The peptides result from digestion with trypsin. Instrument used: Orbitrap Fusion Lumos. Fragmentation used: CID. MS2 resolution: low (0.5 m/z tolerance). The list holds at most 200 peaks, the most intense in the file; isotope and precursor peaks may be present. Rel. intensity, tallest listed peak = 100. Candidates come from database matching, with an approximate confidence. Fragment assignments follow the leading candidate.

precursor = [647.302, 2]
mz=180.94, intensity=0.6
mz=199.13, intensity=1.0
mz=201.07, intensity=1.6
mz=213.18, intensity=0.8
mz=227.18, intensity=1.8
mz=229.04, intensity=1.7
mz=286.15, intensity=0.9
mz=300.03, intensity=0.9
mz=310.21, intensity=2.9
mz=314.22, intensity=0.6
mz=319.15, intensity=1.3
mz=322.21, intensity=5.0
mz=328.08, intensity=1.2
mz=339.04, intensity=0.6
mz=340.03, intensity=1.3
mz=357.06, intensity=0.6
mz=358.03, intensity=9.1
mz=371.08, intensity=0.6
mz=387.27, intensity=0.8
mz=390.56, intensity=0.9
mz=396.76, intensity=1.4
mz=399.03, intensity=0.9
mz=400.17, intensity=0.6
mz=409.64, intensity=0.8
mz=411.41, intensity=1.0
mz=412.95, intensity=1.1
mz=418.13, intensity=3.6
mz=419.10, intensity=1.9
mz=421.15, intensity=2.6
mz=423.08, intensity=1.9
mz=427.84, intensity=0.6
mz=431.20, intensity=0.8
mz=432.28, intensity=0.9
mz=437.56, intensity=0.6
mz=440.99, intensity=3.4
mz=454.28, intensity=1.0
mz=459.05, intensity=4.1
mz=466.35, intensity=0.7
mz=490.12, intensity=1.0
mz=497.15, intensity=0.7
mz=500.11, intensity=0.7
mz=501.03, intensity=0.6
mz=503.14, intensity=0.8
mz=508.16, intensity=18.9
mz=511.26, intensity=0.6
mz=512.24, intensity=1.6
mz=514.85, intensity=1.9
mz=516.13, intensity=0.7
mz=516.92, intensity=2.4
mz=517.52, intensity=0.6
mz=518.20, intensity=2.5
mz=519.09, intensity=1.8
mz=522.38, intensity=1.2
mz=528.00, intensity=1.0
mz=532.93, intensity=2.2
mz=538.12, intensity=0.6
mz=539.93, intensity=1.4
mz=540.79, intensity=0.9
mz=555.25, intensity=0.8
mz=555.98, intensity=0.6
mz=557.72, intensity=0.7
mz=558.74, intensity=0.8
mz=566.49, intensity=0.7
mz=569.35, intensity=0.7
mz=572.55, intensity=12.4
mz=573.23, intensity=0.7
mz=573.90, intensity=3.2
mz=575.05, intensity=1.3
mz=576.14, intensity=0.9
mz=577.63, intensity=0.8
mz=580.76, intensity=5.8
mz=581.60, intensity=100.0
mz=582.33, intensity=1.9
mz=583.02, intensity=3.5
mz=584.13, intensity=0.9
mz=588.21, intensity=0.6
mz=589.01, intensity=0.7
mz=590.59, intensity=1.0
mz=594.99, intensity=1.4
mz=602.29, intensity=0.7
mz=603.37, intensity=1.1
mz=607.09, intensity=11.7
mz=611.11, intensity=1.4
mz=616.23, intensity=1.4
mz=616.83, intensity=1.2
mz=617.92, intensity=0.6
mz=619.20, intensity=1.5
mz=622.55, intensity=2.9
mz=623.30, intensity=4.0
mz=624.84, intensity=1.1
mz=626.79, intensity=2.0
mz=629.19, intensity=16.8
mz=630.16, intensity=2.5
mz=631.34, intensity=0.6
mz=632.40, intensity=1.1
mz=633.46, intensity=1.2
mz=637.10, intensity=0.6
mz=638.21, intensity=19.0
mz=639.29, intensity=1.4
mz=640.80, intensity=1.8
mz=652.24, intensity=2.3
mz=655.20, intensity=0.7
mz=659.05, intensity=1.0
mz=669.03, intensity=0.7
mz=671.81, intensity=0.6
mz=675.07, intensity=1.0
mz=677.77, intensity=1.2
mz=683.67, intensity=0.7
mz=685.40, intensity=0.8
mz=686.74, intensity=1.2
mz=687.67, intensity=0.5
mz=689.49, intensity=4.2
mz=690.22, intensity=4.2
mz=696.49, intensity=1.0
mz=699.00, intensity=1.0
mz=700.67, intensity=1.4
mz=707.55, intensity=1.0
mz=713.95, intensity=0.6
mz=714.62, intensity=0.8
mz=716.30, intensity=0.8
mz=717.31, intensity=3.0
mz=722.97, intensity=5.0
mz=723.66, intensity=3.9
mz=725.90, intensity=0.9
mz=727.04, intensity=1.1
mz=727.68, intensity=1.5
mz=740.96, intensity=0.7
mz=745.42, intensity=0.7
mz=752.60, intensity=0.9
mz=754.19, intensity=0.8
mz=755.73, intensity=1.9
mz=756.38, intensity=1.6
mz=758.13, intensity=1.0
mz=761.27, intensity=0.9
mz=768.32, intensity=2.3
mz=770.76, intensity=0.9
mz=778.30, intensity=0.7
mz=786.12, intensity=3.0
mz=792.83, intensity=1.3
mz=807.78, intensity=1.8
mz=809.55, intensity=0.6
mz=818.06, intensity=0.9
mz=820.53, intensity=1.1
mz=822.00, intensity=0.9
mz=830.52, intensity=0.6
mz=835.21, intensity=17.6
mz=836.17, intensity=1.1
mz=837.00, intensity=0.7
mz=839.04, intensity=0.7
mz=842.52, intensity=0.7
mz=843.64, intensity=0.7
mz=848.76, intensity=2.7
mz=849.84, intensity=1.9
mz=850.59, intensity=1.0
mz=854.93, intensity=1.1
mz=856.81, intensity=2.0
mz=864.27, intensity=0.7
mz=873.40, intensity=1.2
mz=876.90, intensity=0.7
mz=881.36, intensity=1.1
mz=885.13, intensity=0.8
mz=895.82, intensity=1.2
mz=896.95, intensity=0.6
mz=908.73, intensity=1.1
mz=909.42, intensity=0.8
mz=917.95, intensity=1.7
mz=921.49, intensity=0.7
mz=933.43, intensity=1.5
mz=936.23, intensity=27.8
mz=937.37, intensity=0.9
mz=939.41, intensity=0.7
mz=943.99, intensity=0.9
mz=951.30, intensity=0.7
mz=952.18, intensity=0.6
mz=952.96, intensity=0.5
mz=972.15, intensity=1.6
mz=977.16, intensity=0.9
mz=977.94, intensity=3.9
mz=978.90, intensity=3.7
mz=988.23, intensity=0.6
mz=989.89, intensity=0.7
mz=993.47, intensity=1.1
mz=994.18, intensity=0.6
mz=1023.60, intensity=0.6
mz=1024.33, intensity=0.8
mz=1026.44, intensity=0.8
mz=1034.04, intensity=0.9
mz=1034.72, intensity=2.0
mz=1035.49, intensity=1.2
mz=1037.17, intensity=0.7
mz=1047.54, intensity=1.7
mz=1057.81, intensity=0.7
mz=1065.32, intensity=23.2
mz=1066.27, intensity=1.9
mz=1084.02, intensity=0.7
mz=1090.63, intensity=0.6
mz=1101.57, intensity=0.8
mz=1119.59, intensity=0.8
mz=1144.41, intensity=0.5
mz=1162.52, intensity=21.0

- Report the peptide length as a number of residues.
  Its length is 10 residues.

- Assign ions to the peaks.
  y2 +FR 322.21, y3 +V 421.15, y4 +S 508.16, y5 +V 607.09, y6 +C(+125.05) 835.21, y6^2 418.13, y7 +T 936.23, y8 +E 1065.32, y9 +P 1162.52, y9^2 581.60, b3 +MPE 358.03, b4 +T 459.05, b6 +C(+125.05)V 786.12, y9-H2O^2 572.55, b4-H2O 440.99, b6-H2O 768.32, precursor-H2O^2 638.21, y6 13C 836.17, y7 13C 937.37, y8 13C 1066.27

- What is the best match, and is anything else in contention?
  #1 MPETC(+125.05)VSVFR (very high, 99%)

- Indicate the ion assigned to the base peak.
  The ion observed at m/z 581.60 is y9^2. It represents the last 9 residues (PETCVSVFR), charge 2+.